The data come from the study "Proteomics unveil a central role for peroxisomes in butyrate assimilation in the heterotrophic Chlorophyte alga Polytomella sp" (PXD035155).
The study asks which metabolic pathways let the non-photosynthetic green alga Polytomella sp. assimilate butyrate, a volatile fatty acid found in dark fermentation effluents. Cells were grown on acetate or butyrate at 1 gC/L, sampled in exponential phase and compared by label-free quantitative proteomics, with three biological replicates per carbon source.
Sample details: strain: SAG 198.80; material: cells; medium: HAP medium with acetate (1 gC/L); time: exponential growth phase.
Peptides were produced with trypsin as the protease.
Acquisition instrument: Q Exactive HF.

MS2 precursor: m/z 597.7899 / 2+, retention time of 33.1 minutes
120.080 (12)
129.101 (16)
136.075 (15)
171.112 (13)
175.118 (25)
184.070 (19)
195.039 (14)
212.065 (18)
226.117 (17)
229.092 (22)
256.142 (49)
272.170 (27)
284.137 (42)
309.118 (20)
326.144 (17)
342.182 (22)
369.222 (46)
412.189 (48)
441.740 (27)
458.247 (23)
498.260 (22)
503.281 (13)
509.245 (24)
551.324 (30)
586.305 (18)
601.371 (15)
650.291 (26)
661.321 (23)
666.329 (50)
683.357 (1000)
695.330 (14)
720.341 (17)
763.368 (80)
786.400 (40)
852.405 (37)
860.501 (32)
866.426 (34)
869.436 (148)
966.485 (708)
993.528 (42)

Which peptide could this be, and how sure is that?
NNPWPQWPR
Confidence in the match: confident

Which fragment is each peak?
175.118 → y1
272.170 → y2
458.247 → y3
586.305 → y4
683.357 → y5
342.182 → y5^2
869.436 → y6
966.485 → y7
229.092 → b2
326.144 → b3
666.329 → y5-NH3
852.405 → y6-NH3
212.065 → b2-NH3
309.118 → b3-NH3
226.117 → int. PQ
256.142 → int. PW-CO
284.137 → int. PW
509.245 → int. PWPQ
695.330 → int. PWPQW

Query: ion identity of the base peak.
Ion: y5. m/z: 683.357. Corresponds to the last 5 residues (PQWPR), charge 1+.